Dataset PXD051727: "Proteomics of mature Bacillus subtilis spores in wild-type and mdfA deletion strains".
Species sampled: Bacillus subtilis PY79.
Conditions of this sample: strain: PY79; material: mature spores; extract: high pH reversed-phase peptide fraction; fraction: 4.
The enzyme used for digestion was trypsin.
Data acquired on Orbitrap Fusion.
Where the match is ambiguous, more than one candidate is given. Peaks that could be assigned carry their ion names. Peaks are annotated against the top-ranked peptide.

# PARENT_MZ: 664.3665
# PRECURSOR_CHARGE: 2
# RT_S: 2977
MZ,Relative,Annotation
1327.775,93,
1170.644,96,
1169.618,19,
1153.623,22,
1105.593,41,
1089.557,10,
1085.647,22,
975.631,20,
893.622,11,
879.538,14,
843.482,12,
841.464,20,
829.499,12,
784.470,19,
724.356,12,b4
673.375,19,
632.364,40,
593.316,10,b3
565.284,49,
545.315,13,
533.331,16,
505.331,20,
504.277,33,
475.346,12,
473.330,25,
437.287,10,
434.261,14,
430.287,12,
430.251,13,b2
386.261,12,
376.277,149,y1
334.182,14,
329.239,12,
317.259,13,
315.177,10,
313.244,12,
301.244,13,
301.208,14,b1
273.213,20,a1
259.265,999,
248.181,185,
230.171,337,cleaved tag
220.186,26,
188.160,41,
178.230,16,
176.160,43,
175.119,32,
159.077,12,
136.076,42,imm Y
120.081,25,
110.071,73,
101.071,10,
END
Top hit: [TMT6plex]-AEYMLDK[TMT6plex]
Reliability: fairly confident, 90%
Modifications: a TMT 6/10/11-plex tag on the N-terminus and a TMT 6/10/11-plex tag on K7; Elemental formula: C54[13C]8H100N10[15N]2O17S; Calculated monoisotopic mass: 1326.7259 Da; Cleavages seen: 5 of 6; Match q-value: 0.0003; Protein match: Ribonuclease R (rnr, O32231); Taxon: Bacillus subtilis